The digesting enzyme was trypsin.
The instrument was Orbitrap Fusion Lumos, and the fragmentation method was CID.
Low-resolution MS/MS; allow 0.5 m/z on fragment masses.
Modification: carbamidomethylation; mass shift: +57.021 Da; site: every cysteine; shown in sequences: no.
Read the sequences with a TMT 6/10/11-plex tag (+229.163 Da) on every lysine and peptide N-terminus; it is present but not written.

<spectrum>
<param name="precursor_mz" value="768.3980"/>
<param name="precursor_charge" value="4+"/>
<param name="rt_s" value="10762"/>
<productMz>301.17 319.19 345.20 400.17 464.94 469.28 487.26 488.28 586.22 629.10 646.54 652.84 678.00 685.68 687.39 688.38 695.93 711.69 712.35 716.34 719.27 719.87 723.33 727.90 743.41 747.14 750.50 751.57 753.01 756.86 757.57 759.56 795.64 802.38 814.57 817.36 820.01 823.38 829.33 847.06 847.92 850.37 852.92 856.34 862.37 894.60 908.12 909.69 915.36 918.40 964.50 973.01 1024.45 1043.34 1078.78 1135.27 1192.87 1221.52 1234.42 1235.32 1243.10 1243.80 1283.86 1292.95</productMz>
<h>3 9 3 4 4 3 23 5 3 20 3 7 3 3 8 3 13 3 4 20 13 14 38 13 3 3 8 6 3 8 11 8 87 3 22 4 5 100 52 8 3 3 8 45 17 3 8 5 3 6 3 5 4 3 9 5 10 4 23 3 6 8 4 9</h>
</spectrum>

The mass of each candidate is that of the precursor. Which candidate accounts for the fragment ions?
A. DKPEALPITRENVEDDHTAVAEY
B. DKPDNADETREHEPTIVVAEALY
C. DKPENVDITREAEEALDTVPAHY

DKPENVDITREAEEALDTVPAHY, candidate C.

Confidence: confident
Fragment annotation:
y2-H2O: 301.17
y2: 319.19
b1: 345.20
b4++: 464.94
y4-H2O: 469.28
y4: 487.26
y4 iso1: 488.28
b7++: 629.10
y6: 687.39
y6 iso1: 688.38
b14+++: 695.93
y13++: 723.33
b17+++: 795.64
y7: 802.38
b18+++: 829.33
b19-H2O+++: 856.34
b19+++: 862.37
y16++: 908.12
y8: 915.36
b14++: 1043.34
b15++: 1078.78
b16++: 1135.27
b17++: 1192.87
b18-H2O++: 1234.42
b18++: 1243.10
b19++: 1292.95